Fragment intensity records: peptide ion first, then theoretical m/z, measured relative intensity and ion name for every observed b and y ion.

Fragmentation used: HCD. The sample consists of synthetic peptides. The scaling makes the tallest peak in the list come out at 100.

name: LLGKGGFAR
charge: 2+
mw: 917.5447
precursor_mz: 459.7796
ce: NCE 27
productMz: [175.119,227.175,284.197,318.185,346.696,403.238,412.292,450.246,469.313,507.267,635.362,692.384,805.468]
height: [8,17,3,11,52,51,2,13,1,60,10,100,6]
ann: ["y1+","b2+","b3+","y6++","y7++","y8++","b4+","y4+","b5+","y5+","y6+","y7+","y8+"]

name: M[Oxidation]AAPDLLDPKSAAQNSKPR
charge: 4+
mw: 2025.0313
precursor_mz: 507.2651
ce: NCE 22
productMz: [219.080,290.117,395.223,479.757,508.955,579.648,592.331,603.327,627.006,649.844,843.392]
height: [21,16,61,5,5,100,13,39,5,5,5]
ann: ["b2+","b3+","y11+++","y9++","y14+++","y16+++","y11++","y17+++","y18+++","y12++","b8+"]

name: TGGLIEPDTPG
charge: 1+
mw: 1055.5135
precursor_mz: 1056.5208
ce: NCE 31
productMz: [173.092,216.098,274.140,329.182,442.266,486.219,571.309,615.262,884.436]
height: [74,23,30,64,34,100,27,10,17]
ann: ["y2+","b3+","y3+","b4+","b5+","y5+","b6+","y6+","b9+"]

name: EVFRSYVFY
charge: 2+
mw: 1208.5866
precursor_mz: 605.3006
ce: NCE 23
productMz: [182.081,229.118,329.150,391.695,428.218,441.229,514.764,532.288,782.383,834.414,881.452,981.483,1028.520]
height: [48,4,72,3,2,8,7,2,12,2,100,11,51]
ann: ["y1+","b2+","y2+","b6++","y3+","b7++","b8++","b4+","b6+","y6+","b7+","y7+","b8+"]

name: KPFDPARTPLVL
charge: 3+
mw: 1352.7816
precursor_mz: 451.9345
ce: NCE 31
productMz: [132.102,226.155,231.170,244.629,373.223,406.724,457.248,488.250,505.775,562.317,611.851,812.441,913.489,1123.626]
height: [70,11,12,1,6,4,22,26,19,100,20,1,3,12]
ann: ["y1+","b2+","y2+","b4++","b3+","b7++","b8++","b4+","b9++","b10++","b11++","b7+","b8+","b10+"]

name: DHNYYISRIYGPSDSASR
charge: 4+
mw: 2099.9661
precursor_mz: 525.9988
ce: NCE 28
productMz: [175.119,210.614,253.093,262.151,333.188,360.170,367.136,420.220,525.244,530.199,535.247,581.786,622.279,648.321,663.317,691.828,693.263,704.863,783.870,841.384]
height: [20,10,32,25,29,9,11,60,36,28,46,27,35,26,22,100,16,21,7,13]
ann: ["y1+","y4++","b2+","y2+","y3+","y7++","b3+","y4+","b8++","b4+","y5+","b9++","y6+","y12++","b10++","b11++","b5+","y13++","b13++","b14++"]

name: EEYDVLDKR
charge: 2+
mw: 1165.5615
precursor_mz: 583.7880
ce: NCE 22
productMz: [175.119,259.092,303.214,315.700,373.214,418.241,422.156,454.745,519.267,531.325,537.183,630.393,636.251,745.420,749.335,864.362,908.484,992.457,1037.526]
height: [8,27,100,4,4,12,4,51,18,27,10,20,14,23,6,34,36,2,2]
ann: ["y1+","b2+","y2+","y5++","y6++","y3+","b3+","y7++","y8++","y4+","b4+","y5+","b5+","y6+","b6+","b7+","y7+","b8+","y8+"]

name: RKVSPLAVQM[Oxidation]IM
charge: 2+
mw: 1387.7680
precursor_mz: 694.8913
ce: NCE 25
productMz: [150.058,263.142,285.203,376.742,384.272,410.178,426.277,471.304,490.306,538.236,563.824,620.366,637.305,681.441,708.342,752.478,851.546,918.479,979.605,1005.511,1126.640]
height: [3,9,1,2,7,16,2,8,18,12,100,82,5,11,2,18,29,3,20,3,9]
ann: ["y1+","y2+","b2+","b7++","b3+","y3+","b8++","b4+","b9++","y4+","b10++","b11++","y5+","b6+","y6+","b7+","b8+","y8+","b9+","y9+","b10+"]

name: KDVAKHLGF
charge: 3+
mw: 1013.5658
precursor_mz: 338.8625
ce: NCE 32
productMz: [166.086,223.108,244.129,336.695,340.198,343.198,386.229,414.235,443.743,473.251,542.330,601.346,672.383]
height: [100,29,8,5,3,8,4,7,2,17,5,7,16]
ann: ["y1+","y2+","b2+","y6++","b6++","b3+","y7++","b4+","y8++","y4+","b5+","y5+","y6+"]

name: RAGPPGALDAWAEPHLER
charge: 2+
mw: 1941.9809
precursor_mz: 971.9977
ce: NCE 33
productMz: [175.119,228.146,285.167,304.162,417.246,651.357,763.879,820.421,829.918,835.442,851.437,884.942,893.947,906.479,1092.558,1108.553,1163.596,1223.580,1292.638,1407.702,1561.776,1658.828,1715.850,1768.877,1786.887]
height: [48,4,7,7,4,100,26,11,11,96,7,15,4,11,7,81,11,7,81,4,7,4,7,11,7]
ann: ["y1+","b2+","b3+","y2+","y3+","y5+","b15++","b16++","y15++","b9+","y7+","b17++","y17++","b10+","b11+","y9+","b12+","y10+","b13+","y12+","y14+","y15+","y16+","b17+","y17+"]

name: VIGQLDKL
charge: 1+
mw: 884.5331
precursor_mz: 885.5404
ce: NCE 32
productMz: [213.160,260.197,270.181,375.224,398.240,488.308,511.324,616.366,626.351,673.388,754.446,786.472]
height: [71,49,13,47,100,68,37,14,38,94,16,23]
ann: ["b2+","y2+","b3+","y3+","b4+","y4+","b5+","y5+","b6+","y6+","b7+","y7+"]

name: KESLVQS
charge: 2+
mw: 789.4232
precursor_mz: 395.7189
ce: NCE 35
productMz: [106.050,234.108,258.145,345.177,458.261,557.329,685.388]
height: [64,13,42,12,100,62,5]
ann: ["y1+","y2+","b2+","b3+","b4+","b5+","b6+"]

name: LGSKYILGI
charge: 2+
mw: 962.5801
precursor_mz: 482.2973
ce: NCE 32
productMz: [132.102,171.113,189.123,258.145,302.207,386.240,415.292,549.303,662.387,706.450,775.471,793.482,832.493,850.503]
height: [54,33,100,2,10,13,1,49,82,3,28,9,21,20]
ann: ["y1+","b2+","y2+","b3+","y3+","b4+","y4+","b5+","b6+","y6+","b7+","y7+","b8+","y8+"]

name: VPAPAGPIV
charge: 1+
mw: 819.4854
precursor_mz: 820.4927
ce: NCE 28
productMz: [197.128,231.170,268.166,328.223,365.218,385.245,436.255,456.282,493.277,553.334,590.330,624.372,703.414,721.424]
height: [3,1,8,13,4,12,27,2,19,100,2,20,15,24]
ann: ["b2+","y2+","b3+","y3+","b4+","y4+","b5+","y5+","b6+","y6+","b7+","y7+","b8+","y8+"]